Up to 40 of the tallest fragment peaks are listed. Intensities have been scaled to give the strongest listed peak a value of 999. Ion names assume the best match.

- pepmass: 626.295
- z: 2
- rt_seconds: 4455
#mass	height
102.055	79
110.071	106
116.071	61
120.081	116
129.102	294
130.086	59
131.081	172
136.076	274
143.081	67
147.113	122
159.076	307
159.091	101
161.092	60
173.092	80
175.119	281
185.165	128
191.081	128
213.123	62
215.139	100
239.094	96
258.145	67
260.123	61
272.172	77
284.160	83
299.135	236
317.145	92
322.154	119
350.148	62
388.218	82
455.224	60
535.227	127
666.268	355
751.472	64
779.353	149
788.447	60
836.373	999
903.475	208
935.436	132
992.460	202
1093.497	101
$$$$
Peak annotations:
mz,ion
175.119,y1 +R
535.227,y4 +MND
666.268,y5 +M
779.353,y6 +I
836.373,y7 +G
935.436,y8 +V
992.460,y9 +G
159.076,b2 +SA
260.123,b3 +T
317.145,b4 +G
299.135,b4-H2O
455.224,b6-H2O
131.081,a2
173.092,AT internal
258.145,TGV internal
Call: SATGVGIMMNDR (99%)
Calculated monoisotopic mass: 1250.5747 Da
Explained intensity: 55%
Backbone bonds with an ion: 8 of 11
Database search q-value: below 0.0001
Neutral mass: 1250.575 Da
Residues the ladder does not order: S1-A2, M9-D11

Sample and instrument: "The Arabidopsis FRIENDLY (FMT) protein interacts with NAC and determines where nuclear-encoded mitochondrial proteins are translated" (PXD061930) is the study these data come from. The sample was sourced from Arabidopsis thaliana. The study asks which proteins are near the Arabidopsis FRIENDLY (FMT) protein during translation, using TurboID proximity labelling. Seedlings expressing Turbo-FMT or the Turbo-YFP control were labelled with biotin, with or without prior cycloheximide to block translation. Biotinylated proteins were purified and identified by LC-MS/MS. Experimental condition: material: seedlings; time: 8 days growth, 6 h biotin labelling; medium: liquid medium; extract: streptavidin-purified biotinylated proteins, on-bead trypsin digest. Proteolytic enzyme: trypsin. The instrument in this experiment was Q Exactive Plus.